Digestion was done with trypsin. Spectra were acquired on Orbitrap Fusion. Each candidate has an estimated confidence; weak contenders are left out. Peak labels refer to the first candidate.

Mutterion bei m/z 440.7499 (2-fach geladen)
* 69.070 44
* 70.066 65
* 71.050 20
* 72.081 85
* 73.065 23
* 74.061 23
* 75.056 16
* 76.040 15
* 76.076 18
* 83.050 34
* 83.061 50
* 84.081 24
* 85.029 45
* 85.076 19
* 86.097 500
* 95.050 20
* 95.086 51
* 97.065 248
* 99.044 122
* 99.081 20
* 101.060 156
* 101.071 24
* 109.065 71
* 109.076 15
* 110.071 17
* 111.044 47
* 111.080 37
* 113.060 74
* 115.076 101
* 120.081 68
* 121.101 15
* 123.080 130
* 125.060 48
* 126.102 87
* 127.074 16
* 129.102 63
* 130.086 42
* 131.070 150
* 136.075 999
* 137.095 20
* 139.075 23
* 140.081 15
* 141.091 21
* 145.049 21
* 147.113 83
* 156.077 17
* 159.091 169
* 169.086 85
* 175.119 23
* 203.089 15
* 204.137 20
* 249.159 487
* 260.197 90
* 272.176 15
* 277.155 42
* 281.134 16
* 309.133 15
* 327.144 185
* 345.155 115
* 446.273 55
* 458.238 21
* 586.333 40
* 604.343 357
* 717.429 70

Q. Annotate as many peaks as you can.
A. y1 = 147.113, y2 = 260.197, y3 = 446.273, y5 = 604.343, y6 = 717.429, b2 = 277.155, y1-H2O = 129.102, y1-NH3 = 130.086, y5-H2O = 586.333, a2 = 249.159, internal-GTW-H2O = 327.144, internal-GTW = 345.155, internal-IGTW = 458.238, imm. T = 74.061, imm. K-NH3 = 84.081, imm. L/I = 86.097, imm. Y = 136.075, imm. W = 159.091

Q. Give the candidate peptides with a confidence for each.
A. YIGTWLK
Match probability: 95%

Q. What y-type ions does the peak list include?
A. y1, y2, y3, y5 and y6.

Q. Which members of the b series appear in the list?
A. b2.

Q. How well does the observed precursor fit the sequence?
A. The m/z should be 440.7500 in theory, so the error is -0.2 ppm.

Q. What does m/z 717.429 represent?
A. The peak at m/z 717.429 belongs to y6, i.e. the last 6 residues (IGTWLK), charge 1+.